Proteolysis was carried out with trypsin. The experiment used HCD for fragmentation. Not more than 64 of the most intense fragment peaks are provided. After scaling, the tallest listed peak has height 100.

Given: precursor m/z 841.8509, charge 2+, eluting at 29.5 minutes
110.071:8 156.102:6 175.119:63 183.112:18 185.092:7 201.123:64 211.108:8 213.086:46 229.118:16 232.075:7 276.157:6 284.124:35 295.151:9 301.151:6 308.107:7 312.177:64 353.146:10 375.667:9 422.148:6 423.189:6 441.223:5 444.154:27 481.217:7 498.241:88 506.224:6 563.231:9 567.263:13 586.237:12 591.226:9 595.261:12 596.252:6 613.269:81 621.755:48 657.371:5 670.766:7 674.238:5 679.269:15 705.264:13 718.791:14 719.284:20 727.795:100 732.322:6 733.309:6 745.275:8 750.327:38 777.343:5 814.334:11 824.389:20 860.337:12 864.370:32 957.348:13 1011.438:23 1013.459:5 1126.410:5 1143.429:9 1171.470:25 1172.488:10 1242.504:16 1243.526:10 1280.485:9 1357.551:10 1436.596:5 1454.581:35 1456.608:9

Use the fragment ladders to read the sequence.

The precursor at m/z 841.8509, charge 2+, has a neutral mass of 1681.687 Da.

The y ladder begins at 19.018 (water plus a proton) and is read from the C-terminus:
y1 175.119: +156.101 = R
y2 312.177: +137.058 = H
y3 441.223: +129.046 = E
y4 498.241: +57.018 = G
y5 613.269: +115.028 = tentatively D
y6 750.327: +137.058 = H
y7 864.370: +114.043 = N
y8 1011.438: +147.068 = F
y9 1171.470: +160.032 = C(+57.02)
y? 1454.581: +283.111 = a stretch of undetermined residues
From the last y ion to the whole peptide (MH+): 228.11 = a gap (could be D + L/I, or E + V, in either order)

Result: (228.11 Da)(283.111 Da)C[Carbamidomethyl]FNH(115.028 Da)GEHR, incomplete where a mass is shown.

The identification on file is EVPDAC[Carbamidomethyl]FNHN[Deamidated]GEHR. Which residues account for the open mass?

228.11: EV, 228.111 by calculation
283.111: PDA, 283.117 by calculation
115.028: N[Deamidated], 115.027 by calculation
Whole peptide: calculated 1681.690 Da, measured 1681.687.

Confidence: near certain
Matched peaks:
- immonium H, 110.071
- y1, 175.119
- int PD-CO, 185.092
- a2, 201.123
- b2-H2O, 211.108
- int PD, 213.086
- b2, 229.118
- int AC[Carbamidomethyl], 232.075
- int PDA, 284.124
- y2-NH3, 295.151
- int C[Carbamidomethyl]F, 308.107
- y2, 312.177
- int C[Carbamidomethyl]FN, 422.148
- b4-H2O, 423.189
- y3, 441.223
- int PDAC[Carbamidomethyl], 444.154
- y4-NH3, 481.217
- y4, 498.241
- y8^2+, 506.224
- y9^2+, 586.237
- int PDAC[Carbamidomethyl]F, 591.226
- y5-H2O, 595.261
- y5, 613.269
- y11^2+, 679.269
- int PDAC[Carbamidomethyl]FN, 705.264
- y12-H2O^2+, 718.791
- y12-NH3^2+, 719.284
- y12^2+, 727.795
- y6-H2O, 732.322
- y6, 750.327
- y7, 864.370
- y8, 1011.438
- y9, 1171.470
- y12, 1454.581